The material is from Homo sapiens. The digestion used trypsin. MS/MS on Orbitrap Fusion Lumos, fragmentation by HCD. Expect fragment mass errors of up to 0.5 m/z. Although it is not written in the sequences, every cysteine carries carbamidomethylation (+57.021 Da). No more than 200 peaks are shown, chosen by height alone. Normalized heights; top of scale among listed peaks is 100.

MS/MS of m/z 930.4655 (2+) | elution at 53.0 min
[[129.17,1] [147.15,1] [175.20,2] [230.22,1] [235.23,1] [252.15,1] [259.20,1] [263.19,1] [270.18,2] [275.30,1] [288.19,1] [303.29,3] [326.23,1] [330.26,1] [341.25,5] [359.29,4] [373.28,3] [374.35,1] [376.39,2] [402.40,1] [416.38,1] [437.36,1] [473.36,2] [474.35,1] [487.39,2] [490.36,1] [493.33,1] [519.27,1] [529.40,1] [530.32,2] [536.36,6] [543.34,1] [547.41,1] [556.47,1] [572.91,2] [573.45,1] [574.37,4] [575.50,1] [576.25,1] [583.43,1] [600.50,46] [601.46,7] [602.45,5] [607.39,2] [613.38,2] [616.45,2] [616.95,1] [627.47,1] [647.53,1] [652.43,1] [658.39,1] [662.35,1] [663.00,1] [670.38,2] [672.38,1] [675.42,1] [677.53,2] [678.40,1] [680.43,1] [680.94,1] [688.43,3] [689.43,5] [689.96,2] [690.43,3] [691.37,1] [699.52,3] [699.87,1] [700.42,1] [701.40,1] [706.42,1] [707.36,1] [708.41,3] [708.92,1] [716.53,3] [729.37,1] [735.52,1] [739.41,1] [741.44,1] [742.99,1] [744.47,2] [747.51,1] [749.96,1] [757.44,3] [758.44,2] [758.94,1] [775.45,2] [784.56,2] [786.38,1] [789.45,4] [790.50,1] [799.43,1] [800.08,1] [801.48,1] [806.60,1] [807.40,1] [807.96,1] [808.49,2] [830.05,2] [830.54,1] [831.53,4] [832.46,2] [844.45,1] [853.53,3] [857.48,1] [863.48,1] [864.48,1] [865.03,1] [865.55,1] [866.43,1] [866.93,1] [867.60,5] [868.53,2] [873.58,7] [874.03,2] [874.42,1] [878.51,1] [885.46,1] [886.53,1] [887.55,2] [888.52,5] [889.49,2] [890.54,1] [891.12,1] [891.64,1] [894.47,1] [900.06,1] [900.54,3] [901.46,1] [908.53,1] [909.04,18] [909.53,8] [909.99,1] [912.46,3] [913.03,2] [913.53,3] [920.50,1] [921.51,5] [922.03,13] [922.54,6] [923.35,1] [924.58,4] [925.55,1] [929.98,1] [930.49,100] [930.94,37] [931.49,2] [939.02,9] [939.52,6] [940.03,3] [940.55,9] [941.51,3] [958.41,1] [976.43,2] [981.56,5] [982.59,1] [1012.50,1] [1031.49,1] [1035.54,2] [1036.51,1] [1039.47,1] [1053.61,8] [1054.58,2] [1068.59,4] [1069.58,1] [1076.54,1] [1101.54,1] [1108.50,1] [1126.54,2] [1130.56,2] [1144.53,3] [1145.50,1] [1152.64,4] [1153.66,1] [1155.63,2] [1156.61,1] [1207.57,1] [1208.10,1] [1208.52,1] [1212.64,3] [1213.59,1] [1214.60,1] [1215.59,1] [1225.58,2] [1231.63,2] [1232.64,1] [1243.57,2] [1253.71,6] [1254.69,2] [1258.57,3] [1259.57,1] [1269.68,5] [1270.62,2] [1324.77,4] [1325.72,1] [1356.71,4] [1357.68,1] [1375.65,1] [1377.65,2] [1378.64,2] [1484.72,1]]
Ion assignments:
y2	275.30
y3	376.39
y5	602.45
y6	716.53
y7	853.53
y8	940.55
y9	1053.61
y10	1152.64
y11	1253.71
y12	1324.77
y16^2+	873.58
b3	259.20
b4	373.28
b5	536.36
b6	607.39
b7	708.41
b11	1144.53
b12	1258.57
y1-H2O	129.17
y3-NH3	359.29
b5-NH3	519.27
b8-H2O	789.45
b11-H2O	1126.54
a7	680.43
precursor-H2O^2+	921.51
b4 iso1	374.35
b8-H2O iso1	790.50
y8 iso1	941.51
y9 iso1	1054.58
b11 iso1	1145.50
y10 iso1	1153.66
y11 iso1	1254.69
b12 iso1	1259.57
y12 iso1	1325.72
ID: (carb)-ASGNYATVISHNPETKK (prob. 90%)
Modified residues: carbamylation on the N-terminus
Source protein: Large ribosomal subunit protein uL2 (RPL8, P62917)
Species: Homo sapiens
Measured neutral mass: 1858.916 Da
Order not shown by the fragments: S2-G3, P13-E14